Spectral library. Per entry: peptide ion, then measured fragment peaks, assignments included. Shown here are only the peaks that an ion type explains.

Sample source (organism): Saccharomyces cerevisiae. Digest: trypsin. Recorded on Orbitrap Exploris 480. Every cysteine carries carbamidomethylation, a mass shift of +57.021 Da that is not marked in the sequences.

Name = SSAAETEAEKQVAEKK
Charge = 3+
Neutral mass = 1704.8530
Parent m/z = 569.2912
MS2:
102.055   34% imm(E)
129.102   54% y1-H2O
130.085   11% y1-NH3
147.077   63% a2
147.112   24% y1
157.061   23% b2-H2O
175.072   43% b2
183.076   10% int AE-H2O
201.086   11% int AE
228.099   39% b3-H2O
246.109   13% b3
275.208   23% y2
302.135   13% int AET
475.287   10% y4
515.794   13% y9++
563.283   10% prec-H2O+++
630.842   50% y11++
686.362   29% y12-H2O++
695.366   52% y12++
721.876   18% y13-H2O++
730.885   90% y13++
766.401   100% y14++
809.929   14% y15++
959.556   14% y8
1030.596   17% y9
//
Match probability: 0.99

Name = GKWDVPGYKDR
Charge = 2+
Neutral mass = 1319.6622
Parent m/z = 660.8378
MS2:
136.075   11% imm(Y)
159.092   7% imm(W)
175.119   12% y1
186.124   20% b2
302.114   11% int WD
372.202   6% b3
401.182   3% int WDV
417.731   3% y7++
469.222   3% b4-H2O
487.234   11% b4
558.301   6% a5
568.279   7% y9++
586.296   8% b5
632.323   3% y10++
638.325   6% y5
718.354   6% y6-NH3
735.378   100% y6
834.446   28% y7
949.478   28% y8
1135.545   32% y9
//
Match probability: 0.99